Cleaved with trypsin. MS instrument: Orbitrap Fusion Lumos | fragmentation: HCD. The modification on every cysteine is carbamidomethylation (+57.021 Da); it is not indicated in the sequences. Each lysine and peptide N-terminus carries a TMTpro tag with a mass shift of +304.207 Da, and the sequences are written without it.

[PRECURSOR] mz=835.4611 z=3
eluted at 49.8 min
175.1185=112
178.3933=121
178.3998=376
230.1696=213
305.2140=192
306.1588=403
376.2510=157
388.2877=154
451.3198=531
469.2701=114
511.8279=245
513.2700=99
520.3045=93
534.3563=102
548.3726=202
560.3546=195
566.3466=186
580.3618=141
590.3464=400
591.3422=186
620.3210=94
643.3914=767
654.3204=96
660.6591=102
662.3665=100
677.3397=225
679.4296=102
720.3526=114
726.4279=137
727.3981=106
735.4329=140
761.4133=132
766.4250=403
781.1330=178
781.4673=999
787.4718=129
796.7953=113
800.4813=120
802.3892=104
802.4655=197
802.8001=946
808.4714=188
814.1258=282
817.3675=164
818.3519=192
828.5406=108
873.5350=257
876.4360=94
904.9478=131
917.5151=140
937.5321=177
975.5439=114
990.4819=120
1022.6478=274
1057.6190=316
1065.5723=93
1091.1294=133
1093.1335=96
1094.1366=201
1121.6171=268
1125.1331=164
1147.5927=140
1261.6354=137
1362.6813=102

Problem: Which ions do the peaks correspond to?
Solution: y1 +K at 451.3198 | y3 +EM[+15.9949] at 727.3981 | y5 +PI at 937.5321 | y5^2 at 469.2701 | y7 +PS at 1121.6171 | b1 +A at 376.2510 | b3 +VD at 590.3464 | b4 +K at 1022.6478 | b4^2 at 511.8279 | b5^2 +P at 560.3546 | y2-CH4SO at 534.3563 | y5-CH4SO at 873.5350 | y7-CH4SO at 1057.6190 | b7-H3PO4^2 at 643.3914 | b9-H3PO4^2 at 735.4329 | p-H3PO4^3 at 802.8001 | p-CH4SO^3 at 814.1258 | cleaved tag at 305.2140

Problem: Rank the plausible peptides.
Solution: AVDKPPS[+79.9663]PSPIEM[+15.9949]K
Certainty: strong, 95%
Other candidates: -

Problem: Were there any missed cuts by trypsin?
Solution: It has none.

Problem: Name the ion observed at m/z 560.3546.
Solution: m/z 560.3546: b5^2, the first 5 residues (AVDKP), charge 2+.

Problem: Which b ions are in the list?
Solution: b1, b3, b4 and b5.

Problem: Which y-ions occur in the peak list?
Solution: y1, y3, y5 and y7.